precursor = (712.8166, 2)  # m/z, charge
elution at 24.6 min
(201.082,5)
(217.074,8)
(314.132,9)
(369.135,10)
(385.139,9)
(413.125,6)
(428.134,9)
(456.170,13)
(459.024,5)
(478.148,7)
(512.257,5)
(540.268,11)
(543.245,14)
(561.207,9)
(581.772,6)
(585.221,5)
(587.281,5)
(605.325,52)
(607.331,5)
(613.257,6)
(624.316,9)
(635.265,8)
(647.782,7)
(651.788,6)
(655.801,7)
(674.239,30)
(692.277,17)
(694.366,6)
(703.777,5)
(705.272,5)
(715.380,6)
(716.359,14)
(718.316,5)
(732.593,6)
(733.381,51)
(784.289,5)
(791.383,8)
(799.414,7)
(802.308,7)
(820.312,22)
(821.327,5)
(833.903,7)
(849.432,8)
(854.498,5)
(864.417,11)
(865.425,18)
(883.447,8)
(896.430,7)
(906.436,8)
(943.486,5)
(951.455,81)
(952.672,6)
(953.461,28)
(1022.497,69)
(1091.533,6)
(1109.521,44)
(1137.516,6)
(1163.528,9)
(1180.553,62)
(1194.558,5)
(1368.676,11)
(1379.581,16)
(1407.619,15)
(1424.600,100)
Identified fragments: 385.14 b(4)-H2O, 456.17 b(5)-H2O, 561.21 b(6), 581.77 y(11)-H2O++, 605.33 y(5), 674.24 b(7)-H2O, 715.38 y(6)-H2O, 716.36 y(6)-NH3, 733.38 y(6), 802.31 b(8)-H2O, 820.31 b(8), 864.42 y(7), 951.46 y(8), 1022.50 y(9), 1091.53 y(10)-H2O, 1109.52 y(10), 1163.53 y(11)-NH3, 1180.55 y(11)
Candidate: DEASASMQPVFDK [near certain, 99%]
Modified residues: none | Chemical formula: C60H93N15O23S | Intensity explained: 52% | Backbone bonds with an ion: 7 of 12 | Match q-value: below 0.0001 | Neutral mass: 1423.619 Da

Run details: Sampled organism(s): Periconia digitata. Recorded for this sample: strain: Y3 (CNCM I-4278); material: mycelium. The digest was prepared with trypsin. Spectrometer: timsTOF Pro.